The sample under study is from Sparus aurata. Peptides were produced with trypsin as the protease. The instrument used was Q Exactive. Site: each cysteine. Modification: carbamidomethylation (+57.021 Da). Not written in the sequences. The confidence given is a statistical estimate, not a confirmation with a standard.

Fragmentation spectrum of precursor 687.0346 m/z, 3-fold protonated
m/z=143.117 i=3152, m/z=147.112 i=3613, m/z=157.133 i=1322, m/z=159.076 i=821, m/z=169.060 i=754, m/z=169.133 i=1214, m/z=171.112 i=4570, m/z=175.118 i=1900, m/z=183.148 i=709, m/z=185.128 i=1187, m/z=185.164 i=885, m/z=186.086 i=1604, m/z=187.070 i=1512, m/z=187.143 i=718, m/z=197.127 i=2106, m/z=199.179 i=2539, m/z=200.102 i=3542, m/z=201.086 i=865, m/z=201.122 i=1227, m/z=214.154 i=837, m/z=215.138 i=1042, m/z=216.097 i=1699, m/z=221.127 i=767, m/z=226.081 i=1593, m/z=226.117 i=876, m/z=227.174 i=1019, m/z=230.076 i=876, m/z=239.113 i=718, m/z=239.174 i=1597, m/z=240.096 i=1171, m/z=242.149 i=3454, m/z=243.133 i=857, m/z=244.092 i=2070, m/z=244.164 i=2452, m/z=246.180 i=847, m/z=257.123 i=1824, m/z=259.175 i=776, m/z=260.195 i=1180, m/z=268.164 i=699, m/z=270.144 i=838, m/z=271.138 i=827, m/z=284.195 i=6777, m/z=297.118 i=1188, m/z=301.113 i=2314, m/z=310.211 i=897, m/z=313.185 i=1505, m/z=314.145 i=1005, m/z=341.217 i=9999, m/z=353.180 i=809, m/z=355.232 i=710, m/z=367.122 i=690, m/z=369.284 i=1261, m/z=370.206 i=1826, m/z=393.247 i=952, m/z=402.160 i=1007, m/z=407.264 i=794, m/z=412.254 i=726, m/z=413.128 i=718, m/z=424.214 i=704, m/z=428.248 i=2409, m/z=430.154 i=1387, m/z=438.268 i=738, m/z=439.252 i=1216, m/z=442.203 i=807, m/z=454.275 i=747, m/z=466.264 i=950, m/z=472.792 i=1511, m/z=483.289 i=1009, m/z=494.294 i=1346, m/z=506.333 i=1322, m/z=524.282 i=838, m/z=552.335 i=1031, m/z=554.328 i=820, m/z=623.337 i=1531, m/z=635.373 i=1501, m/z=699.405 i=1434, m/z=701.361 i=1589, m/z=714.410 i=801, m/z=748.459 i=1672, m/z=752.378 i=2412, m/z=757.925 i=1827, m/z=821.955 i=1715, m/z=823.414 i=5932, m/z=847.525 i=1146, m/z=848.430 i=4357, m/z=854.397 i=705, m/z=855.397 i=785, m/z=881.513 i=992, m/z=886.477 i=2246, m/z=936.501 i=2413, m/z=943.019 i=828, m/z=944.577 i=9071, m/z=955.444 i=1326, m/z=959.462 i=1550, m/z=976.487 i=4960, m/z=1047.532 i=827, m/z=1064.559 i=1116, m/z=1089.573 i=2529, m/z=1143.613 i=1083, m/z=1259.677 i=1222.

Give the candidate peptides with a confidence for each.
GLAQLAQGQQQLAEESFLK, almost certain

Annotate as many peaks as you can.
m/z 147.112: y1
m/z 260.195: y2
m/z 407.264: y3
m/z 494.294: y4
m/z 623.337: y5
m/z 752.378: y6
m/z 823.414: y7
m/z 936.501: y8
m/z 1064.559: y9
m/z 171.112: b2
m/z 242.149: b3
m/z 370.206: b4
m/z 483.289: b5
m/z 554.328: b6
m/z 1047.532: y9-17
m/z 353.180: b4-17
m/z 466.264: b5-17
m/z 143.117: a2
m/z 214.154: a3
m/z 257.123: int. AQG
m/z 313.185: int. LAQ
m/z 314.145: int. QGQ
m/z 442.203: int. QGQQ

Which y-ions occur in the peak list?
y1, y2, y3, y4, y5, y6, y7, y8 and y9.

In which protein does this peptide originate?
SKI3 subunit of superkiller complex (SKIC3, A0A671Y6Z5), residues 423 to 441.